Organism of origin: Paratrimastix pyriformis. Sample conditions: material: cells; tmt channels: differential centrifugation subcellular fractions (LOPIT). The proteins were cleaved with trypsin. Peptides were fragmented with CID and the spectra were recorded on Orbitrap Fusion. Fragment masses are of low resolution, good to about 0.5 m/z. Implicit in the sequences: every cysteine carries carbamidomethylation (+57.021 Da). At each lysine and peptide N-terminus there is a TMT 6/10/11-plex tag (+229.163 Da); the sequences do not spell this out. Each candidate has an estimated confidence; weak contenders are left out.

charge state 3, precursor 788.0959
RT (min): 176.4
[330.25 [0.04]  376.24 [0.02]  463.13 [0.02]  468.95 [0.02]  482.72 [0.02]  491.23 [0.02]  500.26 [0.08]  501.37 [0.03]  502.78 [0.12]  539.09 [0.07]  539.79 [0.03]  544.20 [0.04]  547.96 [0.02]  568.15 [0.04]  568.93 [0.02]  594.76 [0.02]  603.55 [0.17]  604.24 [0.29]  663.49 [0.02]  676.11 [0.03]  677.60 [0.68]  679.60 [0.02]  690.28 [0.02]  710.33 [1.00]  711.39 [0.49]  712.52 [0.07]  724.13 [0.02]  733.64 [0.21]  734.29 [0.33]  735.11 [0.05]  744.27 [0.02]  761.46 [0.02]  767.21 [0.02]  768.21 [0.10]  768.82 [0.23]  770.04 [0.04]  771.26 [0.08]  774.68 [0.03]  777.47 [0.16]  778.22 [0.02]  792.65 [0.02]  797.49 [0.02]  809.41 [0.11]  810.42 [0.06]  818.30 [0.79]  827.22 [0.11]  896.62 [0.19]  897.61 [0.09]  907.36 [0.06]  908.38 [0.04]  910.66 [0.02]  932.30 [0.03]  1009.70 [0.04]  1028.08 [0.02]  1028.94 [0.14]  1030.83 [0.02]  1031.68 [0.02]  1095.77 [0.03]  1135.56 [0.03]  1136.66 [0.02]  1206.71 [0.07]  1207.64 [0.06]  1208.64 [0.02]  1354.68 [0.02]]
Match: QSVTFDPMAFLSVPLPVER (0.99)
Mods: only the fixed ones | Chemical formula: C106[13C]4H173N24[15N]O30S | Explained intensity: 73% | Cleavages seen: 10 of 18 | From protein: ubiquitinyl hydrolase 1 (PAPYR_5347, A0ABQ8UNC9) | Residues: 518-536 | Measured neutral mass: 2361.266 Da
Annotation: [(710.33, "y6"), (818.30, "b13-H2O++"), (677.60, "b10++"), (711.39, "y6 iso1"), (734.29, "b11++"), (604.24, "b9++"), (896.62, "y8"), (502.78, "b7++"), (827.22, "b13++"), (809.41, "y7"), (768.21, "b12-H2O++"), (897.61, "y8 iso1"), (500.26, "y4"), (1206.71, "b9"), (810.42, "y7 iso1"), (1207.64, "b9 iso1"), (907.36, "b6"), (1009.70, "y9"), (330.25, "a1"), (908.38, "b6 iso1"), (544.20, "b3"), (932.30, "b15++"), (501.37, "y4 iso1"), (1135.56, "b8"), (1136.66, "b8 iso1")]